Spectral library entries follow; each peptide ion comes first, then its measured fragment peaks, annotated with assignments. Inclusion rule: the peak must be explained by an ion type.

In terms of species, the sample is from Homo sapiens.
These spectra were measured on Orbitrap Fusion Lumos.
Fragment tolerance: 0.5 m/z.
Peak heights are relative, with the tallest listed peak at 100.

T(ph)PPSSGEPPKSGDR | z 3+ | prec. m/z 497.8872
175.11 / 21 y1
278.15 / 15 b3-H3PO4
378.91 / 35 y7++
405.44 / 19 y12+++
434.31 / 17 y4
465.43 / 100 p-H3PO4+++
515.62 / 12 y10++
558.84 / 20 y11++
607.49 / 72 y12++
638.28 / 16 b7-H3PO4
655.88 / 15 y13++
659.47 / 17 y6 or b13++
756.41 / 22 y7
Estimated confidence: 98%